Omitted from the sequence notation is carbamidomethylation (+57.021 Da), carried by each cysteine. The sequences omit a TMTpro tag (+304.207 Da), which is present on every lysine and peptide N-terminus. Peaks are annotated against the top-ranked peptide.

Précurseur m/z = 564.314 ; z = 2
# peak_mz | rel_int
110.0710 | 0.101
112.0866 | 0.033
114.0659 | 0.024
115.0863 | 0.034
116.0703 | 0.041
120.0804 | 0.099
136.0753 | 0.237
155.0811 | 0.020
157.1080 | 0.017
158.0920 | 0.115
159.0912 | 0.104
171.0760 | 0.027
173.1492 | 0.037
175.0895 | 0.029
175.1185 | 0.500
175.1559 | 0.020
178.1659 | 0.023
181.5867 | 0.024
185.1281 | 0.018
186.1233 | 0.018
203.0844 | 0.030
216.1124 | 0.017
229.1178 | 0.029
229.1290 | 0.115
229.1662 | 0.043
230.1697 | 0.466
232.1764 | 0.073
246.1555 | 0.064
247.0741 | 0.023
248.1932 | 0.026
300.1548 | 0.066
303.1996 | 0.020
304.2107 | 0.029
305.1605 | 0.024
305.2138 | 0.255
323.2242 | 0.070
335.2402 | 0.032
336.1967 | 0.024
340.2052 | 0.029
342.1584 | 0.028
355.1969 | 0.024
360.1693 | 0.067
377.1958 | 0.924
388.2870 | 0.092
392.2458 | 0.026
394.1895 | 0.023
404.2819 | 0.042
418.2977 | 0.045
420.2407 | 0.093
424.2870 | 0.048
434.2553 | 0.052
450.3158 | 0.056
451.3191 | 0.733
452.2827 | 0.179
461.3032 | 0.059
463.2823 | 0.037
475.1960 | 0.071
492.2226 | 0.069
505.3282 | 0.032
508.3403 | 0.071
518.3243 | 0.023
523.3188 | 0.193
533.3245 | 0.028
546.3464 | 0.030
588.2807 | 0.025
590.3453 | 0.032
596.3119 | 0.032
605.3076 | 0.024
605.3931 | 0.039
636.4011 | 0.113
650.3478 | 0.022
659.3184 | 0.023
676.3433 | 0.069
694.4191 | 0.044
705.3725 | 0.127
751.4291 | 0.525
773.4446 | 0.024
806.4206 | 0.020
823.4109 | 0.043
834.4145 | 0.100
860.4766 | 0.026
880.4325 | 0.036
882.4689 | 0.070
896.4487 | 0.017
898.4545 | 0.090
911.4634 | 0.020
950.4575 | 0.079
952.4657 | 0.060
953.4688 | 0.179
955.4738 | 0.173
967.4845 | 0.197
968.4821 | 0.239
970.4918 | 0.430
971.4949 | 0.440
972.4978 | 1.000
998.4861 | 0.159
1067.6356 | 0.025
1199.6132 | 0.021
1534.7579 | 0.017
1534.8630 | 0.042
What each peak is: {"y(1)": 175.1185, "y(2)": 246.1555, "y(3)": 377.1958, "y(4)": 492.2226, "y(5)": 605.3076, "y(6)": 676.3433, "b(1)": 452.2827, "b(2)": 523.3188, "b(3)": 636.4011, "b(4)": 751.4291, "b(5)": 882.4689, "y(1)-18": 157.1080, "y(1)-17": 158.0920, "y(2)-17": 229.1290, "y(3)-17": 360.1693, "y(4)-17": 475.1960, "y(5)-17": 588.2807, "y(6)-17": 659.3184, "a(1)": 424.2870, "ALD internal": 300.1548, "imm R-17": 112.0866, "imm F": 120.0804, "intact tag": 305.2138}
Best hit: FALDMAR
Match probability: 99%
Modified residues: only the fixed ones
Elemental formula: C44[13C]7H83N11[15N]2O13S
Calculated monoisotopic mass: 1126.6130 Da
Intensity explained: 35%
Bonds covered: 6 of 6
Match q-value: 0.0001
Protein: Scaffold protein ILK (Ilk, O55222)
Protein's organism: Mus musculus

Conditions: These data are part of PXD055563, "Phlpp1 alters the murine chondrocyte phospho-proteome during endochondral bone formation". Sample from Mus musculus. Proteins were digested with trypsin. Instrument = Orbitrap Fusion Lumos.